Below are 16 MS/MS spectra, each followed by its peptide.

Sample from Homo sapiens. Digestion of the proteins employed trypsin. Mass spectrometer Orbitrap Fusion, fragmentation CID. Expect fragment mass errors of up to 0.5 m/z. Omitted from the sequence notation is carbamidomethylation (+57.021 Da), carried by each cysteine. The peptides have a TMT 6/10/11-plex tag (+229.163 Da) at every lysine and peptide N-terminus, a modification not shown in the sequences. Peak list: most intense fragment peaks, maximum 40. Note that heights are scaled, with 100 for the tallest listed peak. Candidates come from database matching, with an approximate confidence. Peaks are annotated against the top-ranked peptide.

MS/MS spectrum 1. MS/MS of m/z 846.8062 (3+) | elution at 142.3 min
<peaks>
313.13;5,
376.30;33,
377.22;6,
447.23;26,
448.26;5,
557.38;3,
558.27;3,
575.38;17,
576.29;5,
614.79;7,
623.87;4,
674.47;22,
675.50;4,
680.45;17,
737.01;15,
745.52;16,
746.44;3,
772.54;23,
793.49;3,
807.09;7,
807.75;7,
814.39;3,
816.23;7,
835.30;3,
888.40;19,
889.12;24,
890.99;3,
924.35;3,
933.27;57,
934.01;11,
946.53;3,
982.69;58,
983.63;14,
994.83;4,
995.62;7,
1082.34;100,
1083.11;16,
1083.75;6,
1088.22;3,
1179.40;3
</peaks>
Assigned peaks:
y1+: 376.30
y1+ isotope: 377.22
y2+: 447.23
y2+ isotope: 448.26
y3-H2O+: 557.38
y3-NH3+: 558.27
y3+: 575.38
y3+ isotope: 576.29
b9-H2O++: 614.79
b9++: 623.87
y4+: 674.47
y4+ isotope: 675.50
b10++: 680.45
b11++: 737.01
y5+: 745.52
y5+ isotope: 746.44
b12++: 772.54
b13-H2O++: 807.09
y15++ or b14-H2O++: 888.40
b15++: 933.27
b16++: 982.69
y7+: 995.62
b18++: 1082.34
Call: IYCPPEASVLLASYAVQAK (0.90)
Monoisotopic mass: 2537.3969 Da
Precursor mass error: -0.1 ppm
Backbone bonds with an ion: 9 of 18
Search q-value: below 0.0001
Protein's organism: Homo sapiens

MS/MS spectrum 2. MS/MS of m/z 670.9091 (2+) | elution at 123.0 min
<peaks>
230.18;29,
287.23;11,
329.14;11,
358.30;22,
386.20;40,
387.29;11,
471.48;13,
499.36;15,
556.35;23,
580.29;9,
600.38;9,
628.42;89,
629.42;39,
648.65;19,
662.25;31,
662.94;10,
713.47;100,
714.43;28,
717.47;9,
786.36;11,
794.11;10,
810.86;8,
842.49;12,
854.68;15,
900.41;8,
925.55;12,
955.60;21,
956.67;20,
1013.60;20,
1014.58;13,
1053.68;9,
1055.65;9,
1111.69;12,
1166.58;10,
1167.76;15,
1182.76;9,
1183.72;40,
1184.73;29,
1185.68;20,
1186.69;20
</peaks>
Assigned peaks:
b1+: 287.23
a2+: 358.30
b2+: 386.20
b2+ isotope: 387.29
a3+: 471.48
b3+: 499.36
a4+: 600.38
b4+: 628.42
b4+ isotope: 629.42
p-H2O++: 662.25
y6+: 713.47
y6+ isotope: 714.43
y7+: 842.49
y8+: 955.60
b8+: 1053.68
b9+: 1166.58
Call: GVLEPLTNLR (0.99)
Monoisotopic mass: 1339.8026 Da
Precursor mass error: +0.8 ppm
Backbone bonds with an ion: 6 of 9
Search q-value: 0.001
Protein's organism: Homo sapiens

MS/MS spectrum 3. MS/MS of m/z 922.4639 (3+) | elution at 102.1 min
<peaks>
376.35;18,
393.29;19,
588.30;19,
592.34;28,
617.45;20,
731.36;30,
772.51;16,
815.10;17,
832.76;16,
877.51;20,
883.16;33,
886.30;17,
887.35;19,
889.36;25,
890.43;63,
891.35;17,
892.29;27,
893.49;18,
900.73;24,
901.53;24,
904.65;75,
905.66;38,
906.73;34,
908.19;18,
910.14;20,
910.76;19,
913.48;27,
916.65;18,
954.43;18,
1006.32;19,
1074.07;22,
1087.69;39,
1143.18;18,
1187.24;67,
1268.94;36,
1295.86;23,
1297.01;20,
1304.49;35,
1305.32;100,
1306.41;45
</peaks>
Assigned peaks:
y1+: 376.35
b1+: 393.29
b3+: 592.34
y8++: 617.45
y4-NH3+: 731.36
y5+: 877.51
p-H2O+++: 916.65
b6+: 954.43
y15++: 1006.32
b16++: 1074.07
y16++: 1087.69
y18++: 1187.24
Call: YAQYQASSFQESLREENEK (0.99)
Monoisotopic mass: 2764.3710 Da
Precursor mass error: -0.4 ppm
Backbone bonds with an ion: 8 of 18
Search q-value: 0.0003

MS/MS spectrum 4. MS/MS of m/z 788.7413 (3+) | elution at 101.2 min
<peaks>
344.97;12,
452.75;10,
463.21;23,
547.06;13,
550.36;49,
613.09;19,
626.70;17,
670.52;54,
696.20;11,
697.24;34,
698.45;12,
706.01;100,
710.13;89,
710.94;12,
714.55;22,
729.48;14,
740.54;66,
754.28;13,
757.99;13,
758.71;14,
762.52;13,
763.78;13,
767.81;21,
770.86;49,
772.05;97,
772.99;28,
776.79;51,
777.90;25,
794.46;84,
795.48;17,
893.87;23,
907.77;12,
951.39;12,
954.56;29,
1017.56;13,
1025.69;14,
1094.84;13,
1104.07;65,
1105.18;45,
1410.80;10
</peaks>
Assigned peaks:
b2++: 344.97
y2+: 463.21
b5++: 547.06
y3+: 550.36
b6++: 626.70
b7++: 670.52
y4+: 697.24
b8++: 706.01
b9-H2O++: 776.79
y5+: 794.46
y5+ isotope: 795.48
b11++: 907.77
b12++: 951.39
y6+: 954.56
y13++: 1017.56
y7+: 1025.69
b8+: 1410.80
Call: TKPFCCSACPFSSK (0.99)
Monoisotopic mass: 2363.2045 Da
Precursor mass error: -1.0 ppm
Backbone bonds with an ion: 10 of 13
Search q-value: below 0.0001
Protein's organism: Homo sapiens

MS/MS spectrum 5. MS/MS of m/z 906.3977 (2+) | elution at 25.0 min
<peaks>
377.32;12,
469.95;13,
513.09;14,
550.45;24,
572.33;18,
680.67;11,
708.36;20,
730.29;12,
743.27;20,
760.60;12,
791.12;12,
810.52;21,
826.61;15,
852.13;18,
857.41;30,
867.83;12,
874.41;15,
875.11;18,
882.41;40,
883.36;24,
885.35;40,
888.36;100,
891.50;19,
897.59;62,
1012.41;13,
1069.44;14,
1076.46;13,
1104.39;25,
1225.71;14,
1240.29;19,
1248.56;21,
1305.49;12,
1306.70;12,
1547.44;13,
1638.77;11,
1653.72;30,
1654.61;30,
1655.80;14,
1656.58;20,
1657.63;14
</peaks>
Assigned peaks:
b6+: 572.33
y8+: 708.36
b9+: 743.27
b11+: 857.41
p-H2O++: 897.59
y11+: 1012.41
y12+: 1069.44
a13+: 1076.46
b13+: 1104.39
b15+: 1248.56
b16+: 1305.49
Call: GGGGGGGGGGGCSGSGSSASR (0.90)
Monoisotopic mass: 1810.7815 Da
Precursor mass error: -0.4 ppm
Backbone bonds with an ion: 7 of 20
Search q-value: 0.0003
Protein's organism: Homo sapiens

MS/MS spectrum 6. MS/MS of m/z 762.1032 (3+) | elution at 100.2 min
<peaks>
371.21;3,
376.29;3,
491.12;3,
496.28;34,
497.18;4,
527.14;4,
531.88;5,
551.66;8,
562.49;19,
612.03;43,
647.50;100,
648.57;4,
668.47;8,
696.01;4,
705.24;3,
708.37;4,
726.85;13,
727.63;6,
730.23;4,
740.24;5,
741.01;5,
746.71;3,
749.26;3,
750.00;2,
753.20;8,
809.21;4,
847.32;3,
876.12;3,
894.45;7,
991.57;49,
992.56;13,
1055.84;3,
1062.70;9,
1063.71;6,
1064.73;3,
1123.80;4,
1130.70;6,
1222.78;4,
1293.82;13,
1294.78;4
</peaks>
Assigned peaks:
y3+: 371.21
y9++: 496.28
y10++: 531.88
b10++: 562.49
b11++: 612.03
b12++: 647.50
y6+: 668.47
b13++: 696.01
b5+: 726.85
b15++: 809.21
y8+: 894.45
y9+: 991.57
y9+ isotope: 992.56
b20++: 1055.84
y10+: 1062.70
y10+ isotope: 1063.71
b10+: 1123.80
b11+: 1222.78
b12+: 1293.82
b12+ isotope: 1294.78
Call: VRPGSALAAAVAPPEPAEPVR (0.99)
Monoisotopic mass: 2283.2902 Da
Precursor mass error: -1.1 ppm
Backbone bonds with an ion: 8 of 20
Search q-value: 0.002
Protein's organism: Homo sapiens

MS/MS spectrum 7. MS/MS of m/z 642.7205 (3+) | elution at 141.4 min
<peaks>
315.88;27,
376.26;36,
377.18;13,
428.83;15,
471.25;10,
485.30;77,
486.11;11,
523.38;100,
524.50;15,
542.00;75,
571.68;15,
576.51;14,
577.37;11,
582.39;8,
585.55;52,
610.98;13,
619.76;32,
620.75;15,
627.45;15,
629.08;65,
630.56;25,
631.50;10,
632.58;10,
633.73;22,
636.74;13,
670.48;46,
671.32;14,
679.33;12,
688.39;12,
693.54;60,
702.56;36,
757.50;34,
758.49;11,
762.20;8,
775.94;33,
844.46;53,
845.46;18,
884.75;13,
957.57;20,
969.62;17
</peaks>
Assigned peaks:
b3++: 315.88
y1+: 376.26
b5++: 428.83
b6++: 485.30
y2+: 523.38
y2+ isotope: 524.50
b7++: 542.00
b8-H2O++: 576.51
b8++: 585.55
b9++: 629.08
p-H2O+++: 636.74
y3+: 670.48
y3+ isotope: 671.32
b10-H2O++: 693.54
b10++: 702.56
y4+: 757.50
y4+ isotope: 758.49
b11++: 775.94
y5+: 844.46
y5+ isotope: 845.46
y6+: 957.57
b6+: 969.62
Call: REDLLIISSFFK (0.99)
Monoisotopic mass: 1925.1392 Da
Precursor mass error: +0.3 ppm
Backbone bonds with an ion: 8 of 11
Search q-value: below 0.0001
Protein's organism: Homo sapiens

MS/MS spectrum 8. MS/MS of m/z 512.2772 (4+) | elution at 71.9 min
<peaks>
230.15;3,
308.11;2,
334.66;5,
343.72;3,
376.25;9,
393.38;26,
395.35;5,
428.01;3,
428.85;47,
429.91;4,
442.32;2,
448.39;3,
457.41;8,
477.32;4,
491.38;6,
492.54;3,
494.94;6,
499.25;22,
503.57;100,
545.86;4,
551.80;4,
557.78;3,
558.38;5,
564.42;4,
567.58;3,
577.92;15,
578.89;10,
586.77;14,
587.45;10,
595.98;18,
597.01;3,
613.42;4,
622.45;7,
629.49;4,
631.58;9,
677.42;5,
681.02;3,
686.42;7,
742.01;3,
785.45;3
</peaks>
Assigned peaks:
y1+: 376.25
b6++: 393.38
b7++: 428.85
b8++: 457.41
y2+: 477.32
y3+: 564.42
y10-H2O++: 586.77
y10++: 595.98
b11++: 629.49
y11++: 631.58
y12++: 681.02
b5+: 686.42
b14++: 742.01
Call: SNPSAVAGNETPGASTK (0.99)
Monoisotopic mass: 2045.0795 Da
Precursor mass error: +0.1 ppm
Backbone bonds with an ion: 8 of 16
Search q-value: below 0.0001
Protein's organism: Homo sapiens

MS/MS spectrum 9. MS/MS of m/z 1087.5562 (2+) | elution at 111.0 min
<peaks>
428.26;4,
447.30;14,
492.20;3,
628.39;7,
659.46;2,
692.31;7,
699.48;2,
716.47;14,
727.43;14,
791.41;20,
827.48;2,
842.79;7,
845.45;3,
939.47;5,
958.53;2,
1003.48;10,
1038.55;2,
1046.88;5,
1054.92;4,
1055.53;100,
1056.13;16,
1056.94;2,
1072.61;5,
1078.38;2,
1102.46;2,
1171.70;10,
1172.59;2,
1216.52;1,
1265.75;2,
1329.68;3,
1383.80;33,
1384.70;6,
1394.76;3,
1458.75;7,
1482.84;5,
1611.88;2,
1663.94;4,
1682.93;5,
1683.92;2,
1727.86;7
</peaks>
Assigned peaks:
y2+: 447.30
b2+: 492.20
y4+: 659.46
b4+: 692.31
y5-NH3+: 699.48
y5+: 716.47
b5+: 791.41
y6-H2O+: 827.48
y6+: 845.45
y7+: 958.53
b7+: 1003.48
y8-NH3+: 1055.53
y8+: 1072.61
y9+: 1171.70
y9+ isotope: 1172.59
b9+: 1216.52
b10+: 1329.68
y11+: 1383.80
y11+ isotope: 1384.70
b11+: 1458.75
y12+: 1482.84
y13+: 1611.88
y14+: 1682.93
y14+ isotope: 1683.92
b14+: 1727.86
Call: M(+15.99)DAEVPDVNIEGPDAK (0.99)
Monoisotopic mass: 2173.0978 Da
Precursor mass error: +0.0 ppm
Backbone bonds with an ion: 11 of 15
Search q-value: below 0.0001
Protein's organism: Homo sapiens

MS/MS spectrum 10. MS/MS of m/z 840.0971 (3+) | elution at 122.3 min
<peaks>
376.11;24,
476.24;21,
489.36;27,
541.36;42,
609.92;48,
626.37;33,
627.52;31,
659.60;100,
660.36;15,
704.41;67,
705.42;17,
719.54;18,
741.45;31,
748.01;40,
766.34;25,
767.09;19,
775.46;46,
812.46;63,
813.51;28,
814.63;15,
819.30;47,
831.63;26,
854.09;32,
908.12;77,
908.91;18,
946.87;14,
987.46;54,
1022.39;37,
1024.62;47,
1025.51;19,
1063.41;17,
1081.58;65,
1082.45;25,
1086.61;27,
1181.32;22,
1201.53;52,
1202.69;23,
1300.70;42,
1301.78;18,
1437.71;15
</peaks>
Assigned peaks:
b2+: 476.24
y2+: 489.36
y7++: 541.36
y8++: 609.92
y3+: 626.37
y9++: 659.60
b4+: 704.41
b4+ isotope: 705.42
b11++: 719.54
b12++: 748.01
y11++: 766.34
b5+: 775.46
y4+: 812.46
y4+ isotope: 813.51
b14++: 854.09
y14++: 908.12
b15++: 946.87
b7+: 987.46
y16++: 1022.39
y6+: 1024.62
y6+ isotope: 1025.51
y7+: 1081.58
y7+ isotope: 1082.45
b8+: 1086.61
b9+: 1201.53
b9+ isotope: 1202.69
b10+: 1300.70
b10+ isotope: 1301.78
b11+: 1437.71
Call: MDIDAPDVDVHGPDWHLK (0.99)
Monoisotopic mass: 2517.2728 Da
Precursor mass error: -1.3 ppm
Backbone bonds with an ion: 12 of 17
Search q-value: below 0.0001
Protein's organism: Homo sapiens

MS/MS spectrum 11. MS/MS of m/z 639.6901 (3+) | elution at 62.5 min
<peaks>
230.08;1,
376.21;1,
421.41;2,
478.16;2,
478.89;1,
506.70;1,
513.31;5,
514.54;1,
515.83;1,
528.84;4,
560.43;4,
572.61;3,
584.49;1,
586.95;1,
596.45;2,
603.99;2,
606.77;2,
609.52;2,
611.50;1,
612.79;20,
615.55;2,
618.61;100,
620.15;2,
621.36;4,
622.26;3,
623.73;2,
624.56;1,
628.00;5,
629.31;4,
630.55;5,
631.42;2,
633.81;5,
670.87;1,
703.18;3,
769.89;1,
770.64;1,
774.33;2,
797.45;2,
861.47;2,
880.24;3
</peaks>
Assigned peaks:
b6++: 421.41
y5+: 513.31
b8++: 528.84
b9++: 572.61
b10++: 629.31
p-H2O+++: 633.81
b11++: 703.18
y8+: 861.47
Call: RTALVANTSNM(+15.99)PVAAR (0.90)
Monoisotopic mass: 1916.0465 Da
Precursor mass error: +1.0 ppm
Backbone bonds with an ion: 5 of 15
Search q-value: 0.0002
Protein's organism: Homo sapiens

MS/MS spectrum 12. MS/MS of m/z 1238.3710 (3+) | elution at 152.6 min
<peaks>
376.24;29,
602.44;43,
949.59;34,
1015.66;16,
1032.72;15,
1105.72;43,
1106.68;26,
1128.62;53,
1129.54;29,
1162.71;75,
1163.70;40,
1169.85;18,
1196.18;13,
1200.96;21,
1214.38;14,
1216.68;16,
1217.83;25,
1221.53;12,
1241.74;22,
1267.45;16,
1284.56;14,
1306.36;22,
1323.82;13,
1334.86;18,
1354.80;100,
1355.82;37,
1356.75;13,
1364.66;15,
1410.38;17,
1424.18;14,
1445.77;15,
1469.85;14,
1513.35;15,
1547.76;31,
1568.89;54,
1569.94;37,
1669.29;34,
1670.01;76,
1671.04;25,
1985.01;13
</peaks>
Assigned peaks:
y1+: 376.24
y3+: 602.44
y6+: 949.59
b7+: 1015.66
y8+: 1105.72
y8+ isotope: 1106.68
b8+: 1128.62
b8+ isotope: 1129.54
y9+: 1162.71
y9+ isotope: 1163.70
y10-NH3+: 1216.68
b9+: 1241.74
b22-H2O++: 1267.45
y11+: 1334.86
b10+: 1354.80
b10+ isotope: 1355.82
y12-H2O+: 1445.77
b11+: 1469.85
b12+: 1568.89
b12+ isotope: 1569.94
b30++: 1669.29
Call: SENVQDLLLLDVTPLSLGIETAGGVM(+15.99)TVLIK (0.90)
Monoisotopic mass: 3712.0990 Da
Precursor mass error: -2.1 ppm
Backbone bonds with an ion: 12 of 30
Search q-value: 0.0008
Protein's organism: Homo sapiens

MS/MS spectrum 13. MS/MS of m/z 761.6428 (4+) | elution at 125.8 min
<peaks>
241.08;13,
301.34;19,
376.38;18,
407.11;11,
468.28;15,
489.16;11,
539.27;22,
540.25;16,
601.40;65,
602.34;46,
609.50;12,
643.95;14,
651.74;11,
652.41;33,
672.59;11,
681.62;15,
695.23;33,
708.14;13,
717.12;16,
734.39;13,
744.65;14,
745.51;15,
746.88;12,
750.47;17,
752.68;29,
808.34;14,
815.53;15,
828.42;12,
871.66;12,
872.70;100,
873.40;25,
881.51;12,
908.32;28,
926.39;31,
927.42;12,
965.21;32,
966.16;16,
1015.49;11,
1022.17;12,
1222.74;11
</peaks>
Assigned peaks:
y4++: 301.34
y1+: 376.38
y4+: 601.40
y5+: 672.59
b5-H2O+: 745.51
b12-H2O++: 750.47
b13++: 808.34
y14++: 828.42
y15++: 871.66
b16++: 965.21
y8+: 1015.49
Call: TDVM(+15.99)APDVEVSQPSVEVDVEAPGAK (0.90)
Monoisotopic mass: 3042.5473 Da
Precursor mass error: -1.7 ppm
Backbone bonds with an ion: 8 of 24
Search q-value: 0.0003
Protein's organism: Homo sapiens

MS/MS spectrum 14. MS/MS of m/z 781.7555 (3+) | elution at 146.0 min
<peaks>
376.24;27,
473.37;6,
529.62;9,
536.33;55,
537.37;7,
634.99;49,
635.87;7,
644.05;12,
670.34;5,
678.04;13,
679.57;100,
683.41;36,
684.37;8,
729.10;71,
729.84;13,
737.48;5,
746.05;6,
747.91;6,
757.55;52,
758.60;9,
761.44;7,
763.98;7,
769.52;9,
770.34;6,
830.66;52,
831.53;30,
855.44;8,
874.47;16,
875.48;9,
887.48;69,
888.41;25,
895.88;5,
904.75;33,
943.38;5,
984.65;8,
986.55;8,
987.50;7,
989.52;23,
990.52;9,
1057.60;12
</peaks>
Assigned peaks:
y1+: 376.24
y7++: 529.62
y2+: 536.33
y2+ isotope: 537.37
b10-H2O++: 634.99
b10++: 644.05
b11-H2O++: 670.34
y10++: 678.04
b11++: 679.57
y3+: 683.41
y3+ isotope: 684.37
b12++: 729.10
b13++: 757.55
b5+: 761.44
y4+ or b14++: 830.66
b6+: 874.47
b6+ isotope: 875.48
y5+: 887.48
y5+ isotope: 888.41
b15++: 904.75
b16++: 984.65
y6+: 986.55
b7+: 989.52
b7+ isotope: 990.52
y7+: 1057.60
Call: MSIAELDPSIAVGFFCK (0.99)
Monoisotopic mass: 2342.2420 Da
Precursor mass error: +1.1 ppm
Backbone bonds with an ion: 10 of 16
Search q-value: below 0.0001
Protein's organism: Homo sapiens

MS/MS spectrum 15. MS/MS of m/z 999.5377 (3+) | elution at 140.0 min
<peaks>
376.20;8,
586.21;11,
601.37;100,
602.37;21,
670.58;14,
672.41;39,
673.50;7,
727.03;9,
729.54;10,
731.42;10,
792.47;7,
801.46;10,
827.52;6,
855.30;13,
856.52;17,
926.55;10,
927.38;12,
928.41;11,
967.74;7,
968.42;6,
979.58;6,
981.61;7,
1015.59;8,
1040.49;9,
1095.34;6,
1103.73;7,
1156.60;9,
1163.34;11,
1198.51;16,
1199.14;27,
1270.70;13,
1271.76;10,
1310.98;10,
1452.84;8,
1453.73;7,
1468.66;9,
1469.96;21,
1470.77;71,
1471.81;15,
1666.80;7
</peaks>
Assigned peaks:
y1+: 376.20
b9++: 586.21
y4+: 601.37
y4+ isotope: 602.37
y5+: 672.41
y5+ isotope: 673.50
b12-H2O++: 727.03
b5+: 731.42
y6+: 801.46
y8+: 1015.59
b18-H2O++ or b18-NH3++: 1040.49
b20++: 1163.34
b21++: 1198.51
b10+: 1270.70
b10+ isotope: 1271.76
b24++: 1310.98
b12-H2O+: 1452.84
b12-H2O+ isotope: 1453.73
b12+: 1470.77
b12+ isotope: 1471.81
Call: AEVMAPDVEVSLPSVEVDVEAPGAK (0.90)
Monoisotopic mass: 2995.5829 Da
Precursor mass error: +2.8 ppm
Backbone bonds with an ion: 9 of 24
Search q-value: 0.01
Protein's organism: Homo sapiens

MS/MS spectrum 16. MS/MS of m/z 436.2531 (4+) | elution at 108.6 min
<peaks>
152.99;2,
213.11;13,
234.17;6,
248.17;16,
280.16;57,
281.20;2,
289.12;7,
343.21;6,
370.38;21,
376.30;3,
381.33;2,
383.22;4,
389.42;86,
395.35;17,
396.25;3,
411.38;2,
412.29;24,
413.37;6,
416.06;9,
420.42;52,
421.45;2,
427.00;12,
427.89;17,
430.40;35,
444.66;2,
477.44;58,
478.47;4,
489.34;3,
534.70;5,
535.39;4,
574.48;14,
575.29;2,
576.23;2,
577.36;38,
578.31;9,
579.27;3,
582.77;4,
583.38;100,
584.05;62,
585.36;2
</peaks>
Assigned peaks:
b1+: 343.21
y4++: 370.38
y1+: 376.30
y8+++: 389.42
b5++: 395.35
b2-H2O+: 412.29
b2-H2O+ isotope: 413.37
y5++: 427.89
b2+: 430.40
y6++: 477.44
y2+: 489.34
y8-H2O++: 574.48
b3+: 577.36
b3+ isotope: 578.31
y8++: 583.38
Call: ISM(+15.99)PDVDLHLK (0.99)
Monoisotopic mass: 1740.9850 Da
Precursor mass error: -1.0 ppm
Backbone bonds with an ion: 8 of 10
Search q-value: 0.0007
Protein's organism: Homo sapiens